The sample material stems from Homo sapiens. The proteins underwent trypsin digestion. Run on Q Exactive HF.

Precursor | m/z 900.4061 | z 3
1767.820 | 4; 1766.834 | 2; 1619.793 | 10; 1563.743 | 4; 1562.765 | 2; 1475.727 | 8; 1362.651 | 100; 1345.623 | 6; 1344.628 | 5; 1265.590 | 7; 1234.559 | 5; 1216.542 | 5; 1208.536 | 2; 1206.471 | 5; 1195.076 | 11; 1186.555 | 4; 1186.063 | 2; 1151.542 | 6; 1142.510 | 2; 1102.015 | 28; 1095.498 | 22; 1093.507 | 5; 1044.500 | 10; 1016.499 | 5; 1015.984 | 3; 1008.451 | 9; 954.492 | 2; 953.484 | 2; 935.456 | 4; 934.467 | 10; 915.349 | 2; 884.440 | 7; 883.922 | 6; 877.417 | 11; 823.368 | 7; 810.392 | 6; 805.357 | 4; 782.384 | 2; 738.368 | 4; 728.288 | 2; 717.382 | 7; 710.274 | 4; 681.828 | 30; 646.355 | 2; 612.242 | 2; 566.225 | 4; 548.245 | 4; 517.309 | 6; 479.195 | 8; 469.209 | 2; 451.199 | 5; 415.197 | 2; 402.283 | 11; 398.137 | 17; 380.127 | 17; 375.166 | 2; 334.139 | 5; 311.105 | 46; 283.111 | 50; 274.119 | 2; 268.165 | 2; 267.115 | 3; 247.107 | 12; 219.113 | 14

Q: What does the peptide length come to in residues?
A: Peptide length = 24 residues.

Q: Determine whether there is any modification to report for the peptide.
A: Yes, record oxidation on M1, deamidation on N5 and carbamidomethylation on C18.

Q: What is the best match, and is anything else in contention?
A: M[Oxidation]YSVN[Deamidated]GYTFGSLPGLSMC[Carbamidomethyl]AEDRVK
ID confidence: confident
Other candidates: none in contention

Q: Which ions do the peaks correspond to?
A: y3+ = 402.283, y4+ = 517.309, y5+ = 646.355, y6+ = 717.382, y7+ = 877.417, y8+ = 1008.451, y9+ = 1095.498, y9++ = 548.245, y11+ = 1265.590, y12+ = 1362.651, y12++ = 681.828, y13+ = 1475.727, y13++ = 738.368, y14+ = 1562.765, y15+ = 1619.793, y15++ = 810.392, y16+ = 1766.834, y16++ = 883.922, y17++ = 934.467, y18++ = 1015.984, y19++ = 1044.500, y20++ = 1102.015, y21++ = 1151.542, y22++ = 1195.076, b2+ = 311.105, b3+ = 398.137, b5+ = 612.242, y12-H2O+ = 1344.628, y12-NH3+ = 1345.623, y20-NH3++ = 1093.507, y22-H2O++ = 1186.063, y22-NH3++ = 1186.555, b2-CH4SO+ = 247.107, b3-CH4SO+ = 334.139, b3-H2O+ = 380.127, b4-H2O+ = 479.195, b8-H2O+ = 915.349, b11-H2O+ = 1206.471, a2+ = 283.111, int. LPG = 268.165, int. GYTF = 469.209

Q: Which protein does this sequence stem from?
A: Ceruloplasmin (CP, P00450), residues 259 to 282.

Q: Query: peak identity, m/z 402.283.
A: The annotation at m/z 402.283 is y3+, which stands for the last 3 residues (RVK), charge 1+.